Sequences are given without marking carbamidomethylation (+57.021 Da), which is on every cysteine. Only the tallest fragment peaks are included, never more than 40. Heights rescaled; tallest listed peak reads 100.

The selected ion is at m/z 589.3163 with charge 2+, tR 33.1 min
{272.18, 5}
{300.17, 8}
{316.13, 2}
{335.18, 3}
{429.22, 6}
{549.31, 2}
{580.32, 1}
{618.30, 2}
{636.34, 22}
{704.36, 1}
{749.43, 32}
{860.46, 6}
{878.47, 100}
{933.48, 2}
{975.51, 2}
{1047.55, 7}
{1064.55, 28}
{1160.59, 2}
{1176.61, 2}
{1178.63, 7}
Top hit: LWEISTLGMK - confident
Chemical formula: C54H88N12O15S; Calculated mass: 1176.6213 Da; Share of listed intensity explained: 90%; Cleavages seen: 6 of 9; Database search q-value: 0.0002
Fragment ions:
y3: 335.18
y5: 549.31
y6: 636.34
y7: 749.43
y8: 878.47
y9: 1064.55
b2: 300.17
b3: 429.22
y8-H2O: 860.46
a2: 272.18
precursor-H2O++: 580.32
int. WE: 316.13

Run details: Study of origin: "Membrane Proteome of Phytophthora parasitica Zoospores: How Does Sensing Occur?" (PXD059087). Species of origin: Phytophthora nicotianae. Recorded for this sample: material: zoospore flagella membrane fraction; time: zoospore stage; medium: V8 liquid medium, then 2% water agar for 7 days, zoospores released in water; extract: membrane-enriched (Mem-PER), SDS-PAGE gel band in-gel tryptic digest. enzyme=trypsin. Instrument: timsTOF Pro.